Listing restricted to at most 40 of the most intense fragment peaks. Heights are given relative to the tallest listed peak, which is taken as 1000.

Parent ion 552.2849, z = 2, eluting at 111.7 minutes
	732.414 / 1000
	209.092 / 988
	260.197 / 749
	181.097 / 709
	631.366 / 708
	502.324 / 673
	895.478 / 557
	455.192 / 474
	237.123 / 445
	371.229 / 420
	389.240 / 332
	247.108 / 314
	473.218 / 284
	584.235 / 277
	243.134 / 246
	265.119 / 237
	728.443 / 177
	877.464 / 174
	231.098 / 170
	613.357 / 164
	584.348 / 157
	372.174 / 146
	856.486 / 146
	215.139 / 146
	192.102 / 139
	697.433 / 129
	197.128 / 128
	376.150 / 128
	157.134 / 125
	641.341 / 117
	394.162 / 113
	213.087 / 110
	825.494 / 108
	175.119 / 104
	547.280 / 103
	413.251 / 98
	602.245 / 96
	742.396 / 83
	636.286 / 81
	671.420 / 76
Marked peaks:
y2 +IK 260.197
y3 +E 389.240
y4 +I 502.324
y5 +E 631.366
y6 +T 732.414
y7 +Y 895.478
b2 +[Gln->pyro-Glu]-QP 209.092
b5 +YTE 602.245
y3-H2O 371.229
y5-H2O 613.357
y7-H2O 877.464
b4-H2O 455.192
b5-H2O 584.235
a2 181.097
internal-TE-H2O 213.087
internal-EI-CO 215.139
internal-TE 231.098
internal-YT-CO 237.123
internal-EI 243.134
internal-YT-H2O 247.108
internal-YT 265.119
internal-EIE 372.174
internal-YTE-H2O 376.150
internal-YTE 394.162
Candidates, best first:
1. [Gln->pyro-Glu]-QPYTEIEIK [secure]
Mods: cyclisation to pyroglutamate on the N-terminus; Monoisotopic mass: 1102.5546 Da; Explained intensity: 82%; Bonds covered: 6 of 8; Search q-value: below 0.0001; Observed mass: 1102.555 Da

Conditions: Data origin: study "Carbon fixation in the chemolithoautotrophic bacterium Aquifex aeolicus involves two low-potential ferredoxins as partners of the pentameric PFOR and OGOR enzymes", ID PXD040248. The material is from Aquifex aeolicus. Sample conditions: strain: VF5; material: cells; medium: SME mineral medium with thiosulfate under H2/CO2; time: late exponential phase; extract: total protein extract (5% SDS), S-Trap digestion. Proteolysis was carried out with trypsin. Fragmentation: HCD; instrument: Q Exactive.